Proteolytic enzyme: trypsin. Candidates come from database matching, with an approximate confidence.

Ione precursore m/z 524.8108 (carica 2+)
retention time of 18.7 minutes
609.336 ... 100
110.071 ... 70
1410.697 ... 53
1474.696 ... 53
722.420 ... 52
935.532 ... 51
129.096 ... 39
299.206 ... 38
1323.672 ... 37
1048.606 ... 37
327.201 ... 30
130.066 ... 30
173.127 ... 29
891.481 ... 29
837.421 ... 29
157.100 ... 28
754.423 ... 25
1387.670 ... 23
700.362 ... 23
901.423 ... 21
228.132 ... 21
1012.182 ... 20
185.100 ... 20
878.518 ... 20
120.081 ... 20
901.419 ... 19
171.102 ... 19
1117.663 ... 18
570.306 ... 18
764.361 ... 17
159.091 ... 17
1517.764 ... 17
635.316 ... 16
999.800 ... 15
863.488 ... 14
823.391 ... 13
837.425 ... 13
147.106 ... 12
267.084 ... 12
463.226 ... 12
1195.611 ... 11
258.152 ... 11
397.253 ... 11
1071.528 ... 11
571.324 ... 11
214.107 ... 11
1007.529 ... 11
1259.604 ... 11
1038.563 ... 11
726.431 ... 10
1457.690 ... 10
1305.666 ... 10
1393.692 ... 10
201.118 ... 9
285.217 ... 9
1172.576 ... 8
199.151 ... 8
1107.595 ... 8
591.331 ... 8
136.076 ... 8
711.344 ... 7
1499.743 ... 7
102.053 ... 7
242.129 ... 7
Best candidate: LGGVIPDHLK
Confidence: 99%
Modified residues: none
Calculated monoisotopic mass: 1047.6077 Da
Error: -0.6 ppm
Precursor neutral mass: 1047.607 Da
Specificity: one end was not made by the enzyme
Peak assignments:
imm(H): 110.071
b3: 228.132
a4: 299.206
b4: 327.201
y3: 397.253
y5-H2O: 591.331
y5: 609.336
y6: 722.420
y8: 878.518
y9: 935.532